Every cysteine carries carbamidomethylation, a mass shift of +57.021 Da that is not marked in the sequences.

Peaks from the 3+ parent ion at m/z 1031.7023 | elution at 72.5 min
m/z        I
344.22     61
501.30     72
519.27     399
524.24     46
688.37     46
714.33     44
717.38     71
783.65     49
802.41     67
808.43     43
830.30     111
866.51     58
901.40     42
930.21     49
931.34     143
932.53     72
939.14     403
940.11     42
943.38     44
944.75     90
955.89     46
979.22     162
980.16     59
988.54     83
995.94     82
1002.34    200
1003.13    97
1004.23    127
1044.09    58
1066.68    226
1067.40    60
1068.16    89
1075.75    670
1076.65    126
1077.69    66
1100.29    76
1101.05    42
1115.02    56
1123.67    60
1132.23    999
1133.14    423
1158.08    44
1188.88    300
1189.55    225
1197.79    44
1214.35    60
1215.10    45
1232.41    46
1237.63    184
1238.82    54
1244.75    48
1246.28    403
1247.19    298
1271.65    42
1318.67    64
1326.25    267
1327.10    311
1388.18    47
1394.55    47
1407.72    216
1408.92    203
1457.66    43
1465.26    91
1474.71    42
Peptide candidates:
#1 YDYCDILECEEECM[Oxidation]HCSGEN[Deamidated]YDGK (confidence 90%)
Modifications: oxidation on M14 and deamidation on N20
Molecular formula: C124H177N31O52S5
Monoisotopic mass: 3092.0762 Da
Share of listed intensity explained: 47%
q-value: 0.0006
Protein: Plasminogen (PLG, P00747)
Location: 173-196
Species: Homo sapiens
Observed mass: 3092.085 Da
Order not fixed by the main ion series: Y1-D2, E8-C9, E10-Y21, D22-K24
Assigned peaks: 717.38 [b_5], 830.30 [b_6], 931.34 [y_15^2], 939.14 [y_22^3], 943.38 [b_7], 1002.34 [y_16-H2O^2], 1075.75 [y_17^2], 1132.23 [y_18^2], 1188.88 [y_19^2], 1232.41 [b_9], 1237.63 [y_20-H2O^2], 1246.28 [y_20^2], 1326.25 [y_21^2], 1388.18 [b_21^2], 1407.72 [y_22^2], 1465.26 [b_23-H2O^2 or y_23^2]

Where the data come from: Species: Homo sapiens. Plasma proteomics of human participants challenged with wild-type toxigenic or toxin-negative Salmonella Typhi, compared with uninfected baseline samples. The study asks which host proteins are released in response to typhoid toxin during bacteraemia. Digestion: trypsin. MS instrument: LTQ Orbitrap Elite | fragmentation: CID. Fragment tolerance: 0.5 m/z.